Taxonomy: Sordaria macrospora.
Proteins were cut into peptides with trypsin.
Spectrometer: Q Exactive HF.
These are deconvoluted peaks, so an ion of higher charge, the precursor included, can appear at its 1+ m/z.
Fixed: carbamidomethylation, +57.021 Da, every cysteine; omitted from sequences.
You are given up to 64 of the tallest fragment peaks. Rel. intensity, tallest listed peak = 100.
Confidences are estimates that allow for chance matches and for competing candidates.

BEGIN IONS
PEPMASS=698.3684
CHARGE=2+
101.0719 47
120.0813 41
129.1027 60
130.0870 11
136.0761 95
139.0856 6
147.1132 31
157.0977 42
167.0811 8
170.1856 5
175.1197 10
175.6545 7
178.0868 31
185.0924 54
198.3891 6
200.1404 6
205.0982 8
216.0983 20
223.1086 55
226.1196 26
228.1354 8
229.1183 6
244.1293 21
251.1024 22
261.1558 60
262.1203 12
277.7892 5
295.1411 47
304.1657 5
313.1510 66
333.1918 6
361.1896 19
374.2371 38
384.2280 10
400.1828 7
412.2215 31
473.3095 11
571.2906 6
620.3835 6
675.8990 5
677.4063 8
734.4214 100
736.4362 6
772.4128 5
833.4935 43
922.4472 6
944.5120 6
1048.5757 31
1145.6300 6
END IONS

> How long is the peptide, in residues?
Number of residues: 13.

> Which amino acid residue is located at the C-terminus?
Residue: lysine (K).

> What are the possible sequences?
YSPSQVGGFVLNK (confident, 99%)

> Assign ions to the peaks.
y7 (734.42); Y immonium (136.08); internal PSQ (313.15); y2 (261.16); y1-H2O (129.10); a2 (223.11); internal SP (185.09); Q immonium (101.07); internal PSQ-H2O (295.14); y8 (833.49); internal VG (157.10); F immonium (120.08); y3 (374.24); internal PSQV (412.22); y1 (147.11); y10 (1048.58); b2 (251.10); y2-NH3 (244.13); internal SQ (216.10); internal VGGF (361.19); internal GGF (262.12); y4 (473.31); y1-NH3 (130.09); internal GF (205.10); internal QV (228.14); internal SP-H2O (167.08); y6 (677.41); internal SPSQ (400.18); y11 (1145.63); internal QV-CO (200.14); y9-NH3 (944.51); y5 (620.38); internal GFV (304.17)

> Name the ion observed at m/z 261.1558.
At m/z 261.1558: y2, corresponding to the last 2 residues (NK), charge 1+.

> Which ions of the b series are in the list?
b2.